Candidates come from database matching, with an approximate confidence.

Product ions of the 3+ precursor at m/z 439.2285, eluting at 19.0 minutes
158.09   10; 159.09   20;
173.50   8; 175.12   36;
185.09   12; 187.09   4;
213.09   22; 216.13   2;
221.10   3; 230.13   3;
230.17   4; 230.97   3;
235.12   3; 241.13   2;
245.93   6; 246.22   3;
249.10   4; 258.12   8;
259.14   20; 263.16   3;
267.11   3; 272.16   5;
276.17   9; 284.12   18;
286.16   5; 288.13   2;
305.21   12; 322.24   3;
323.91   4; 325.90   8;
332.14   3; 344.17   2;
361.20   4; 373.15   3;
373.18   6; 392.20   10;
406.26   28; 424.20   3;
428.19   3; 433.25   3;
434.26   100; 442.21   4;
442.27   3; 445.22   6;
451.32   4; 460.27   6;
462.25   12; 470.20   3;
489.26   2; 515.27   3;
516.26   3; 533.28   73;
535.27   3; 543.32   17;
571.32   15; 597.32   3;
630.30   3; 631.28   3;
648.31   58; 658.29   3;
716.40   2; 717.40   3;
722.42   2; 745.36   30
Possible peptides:
1) (+304.21)-EHPDAWTR: very high
Mass error: -0.4 ppm | Share of listed intensity explained: 82% | Bonds covered: 7 of 7 | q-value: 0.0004 | Neutral mass: 1314.664 Da | Residues the ladder does not order: none
Peak assignments: y1-NH3 at 158.09 | immonium W at 159.09 | y1 at 175.12 | internal-PD-CO at 185.09 | internal-PD at 213.09 | internal-AW-CO at 230.13 | internal-HP at 235.12 | internal-AW at 258.12 | y2-NH3 at 259.14 | y2 at 276.17 | internal-PDA at 284.12 | b2++ at 286.16 | internal-WT at 288.13 | intact tag at 305.21 | internal-DAW at 373.15 | y6++ at 373.18 | b4++ at 392.20 | a1 at 406.26 | b1 at 434.26 | y3-NH3 at 445.22 | y3 at 462.25 | internal-PDAW at 470.20 | y4-H2O at 515.27 | y4-NH3 at 516.26 | y4 at 533.28 | a2 at 543.32 | b2 at 571.32 | y5-H2O at 630.30 | y5-NH3 at 631.28 | y5 at 648.31 | y6 at 745.36

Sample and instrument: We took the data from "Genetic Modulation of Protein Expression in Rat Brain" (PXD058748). The sample comes from Rattus norvegicus. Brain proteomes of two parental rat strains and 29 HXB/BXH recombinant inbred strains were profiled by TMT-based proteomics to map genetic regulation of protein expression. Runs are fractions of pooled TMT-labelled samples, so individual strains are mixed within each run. Conditions of this sample: material: whole brain. Digest: trypsin. Spectra were recorded on Orbitrap Fusion using HCD fragmentation.